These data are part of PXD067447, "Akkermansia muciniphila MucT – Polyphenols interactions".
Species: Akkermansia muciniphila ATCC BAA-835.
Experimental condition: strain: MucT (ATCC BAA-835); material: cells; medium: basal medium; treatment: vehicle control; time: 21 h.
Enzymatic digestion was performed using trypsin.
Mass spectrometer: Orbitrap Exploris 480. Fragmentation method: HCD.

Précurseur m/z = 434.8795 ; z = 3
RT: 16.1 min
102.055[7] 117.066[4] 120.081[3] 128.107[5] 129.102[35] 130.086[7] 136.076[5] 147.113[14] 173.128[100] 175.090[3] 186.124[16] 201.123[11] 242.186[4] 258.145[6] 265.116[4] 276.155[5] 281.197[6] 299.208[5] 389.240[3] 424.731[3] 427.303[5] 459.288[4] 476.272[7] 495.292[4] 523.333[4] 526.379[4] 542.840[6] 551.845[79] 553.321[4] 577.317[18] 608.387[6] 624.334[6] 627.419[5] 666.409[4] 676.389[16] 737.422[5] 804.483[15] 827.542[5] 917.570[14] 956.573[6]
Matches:
- GSEYELEYKGK: 90%
PTMs: none
Chemical formula: C58H87N13O21
Calculated mass: 1301.6139 Da
Error: +2.1 ppm
Intensity explained: 23%
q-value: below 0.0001
From protein: UDP-N-acetylmuramoyl-L-alanyl-D-glutamate--2,6-diaminopimelate ligase (murE, B2UPL3)
Location: 285-295
Organism: Akkermansia muciniphila
Order not shown by the fragments: G1-E5, Y8-G10
Annotated peaks: [(129.102, "y1-H2O"), (186.124, "y2-H2O"), (147.113, "y1"), (130.086, "y1-NH3"), (102.055, "immonium E"), (624.334, "y5"), (737.422, "y6"), (136.076, "immonium Y"), (495.292, "y4"), (117.066, "a2"), (424.731, "y7-H2O++")]
Probable second peptide in the scan: SIGKLKVTSLEK/3 at m/z 434.94, with b2 201.123, b3 258.145, y2 276.155, y3 389.240, y4 476.272, y5 577.317, b6 627.419, y6 676.389, y7 804.483, y8 917.570